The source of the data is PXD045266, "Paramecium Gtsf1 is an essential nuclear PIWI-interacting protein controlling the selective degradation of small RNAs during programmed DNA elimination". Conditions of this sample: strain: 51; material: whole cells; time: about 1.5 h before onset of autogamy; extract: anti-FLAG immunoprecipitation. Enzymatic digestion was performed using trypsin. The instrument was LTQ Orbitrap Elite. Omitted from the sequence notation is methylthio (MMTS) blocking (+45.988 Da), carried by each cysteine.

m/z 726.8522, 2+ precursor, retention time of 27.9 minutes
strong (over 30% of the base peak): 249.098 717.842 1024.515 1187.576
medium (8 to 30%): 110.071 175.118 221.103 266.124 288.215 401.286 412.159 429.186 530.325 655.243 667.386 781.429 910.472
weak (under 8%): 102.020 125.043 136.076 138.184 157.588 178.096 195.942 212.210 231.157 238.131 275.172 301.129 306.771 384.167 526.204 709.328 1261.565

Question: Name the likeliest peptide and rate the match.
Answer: QHYNENHELLR
Chance of being right: 0.99

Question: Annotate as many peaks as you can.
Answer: 110.071 H immonium; 136.076 Y immonium; 175.118 y1+; 238.131 a2+; 249.098 b2-NH3+; 266.124 b2+; 301.129 int(HY); 401.286 y3+; 412.159 b3-NH3+; 429.186 b3+; 526.204 b4-NH3+; 530.325 y4+; 655.243 b5-NH3+; 667.386 y5+; 717.842 precursor-H2O++; 781.429 y6+; 910.472 y7+; 1024.515 y8+; 1187.576 y9+; 1261.565 b10-NH3+